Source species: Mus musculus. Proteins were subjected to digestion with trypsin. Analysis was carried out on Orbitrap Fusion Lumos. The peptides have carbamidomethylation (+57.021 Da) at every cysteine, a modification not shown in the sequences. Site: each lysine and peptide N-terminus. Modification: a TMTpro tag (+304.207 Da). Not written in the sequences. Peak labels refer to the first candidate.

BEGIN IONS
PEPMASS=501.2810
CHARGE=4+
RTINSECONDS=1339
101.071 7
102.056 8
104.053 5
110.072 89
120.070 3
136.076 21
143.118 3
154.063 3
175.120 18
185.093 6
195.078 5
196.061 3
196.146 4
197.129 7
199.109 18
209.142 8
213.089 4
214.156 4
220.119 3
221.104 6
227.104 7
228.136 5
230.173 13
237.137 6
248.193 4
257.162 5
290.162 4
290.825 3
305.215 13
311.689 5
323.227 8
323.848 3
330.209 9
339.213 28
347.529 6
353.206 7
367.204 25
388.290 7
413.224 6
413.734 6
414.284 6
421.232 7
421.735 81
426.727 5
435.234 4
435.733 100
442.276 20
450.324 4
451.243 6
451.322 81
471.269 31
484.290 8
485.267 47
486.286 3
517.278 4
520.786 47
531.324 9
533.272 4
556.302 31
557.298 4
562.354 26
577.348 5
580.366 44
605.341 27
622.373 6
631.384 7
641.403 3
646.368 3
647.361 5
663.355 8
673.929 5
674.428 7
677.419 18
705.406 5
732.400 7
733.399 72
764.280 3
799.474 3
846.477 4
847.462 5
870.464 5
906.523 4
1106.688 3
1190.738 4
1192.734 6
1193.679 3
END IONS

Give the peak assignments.
imm. Q (101.071), imm. E (102.056), imm. H (110.072), imm. Y (136.076), internal DP-28 (185.093), internal PE-28 (199.109), internal HV-28 (209.142), internal DP (213.089), internal PE (227.104), internal HV (237.137), b4^3 (290.825), tag ion (305.215), b5^3 (323.848), y3-18^2 (330.209), y3^2 (339.213), b6^3 (347.529), b3^2 (367.204), a1 (414.284), b4-18^2 (426.727), b4^2 (435.733), b1 (442.276), y1 (451.322), b5^2 (485.267), b6^2 (520.786), b7^2 (556.302), y2-18 (562.354), a2 (577.348), y2 (580.366), b2 (605.341), b9^2 (663.355), y3 (677.419), a3 (705.406), b3 (733.399), b4 (870.464)

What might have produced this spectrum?
HYQHVAAVDPEK - very high

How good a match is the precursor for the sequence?
The error is +1.0 ppm, given a calculated m/z of 501.2805.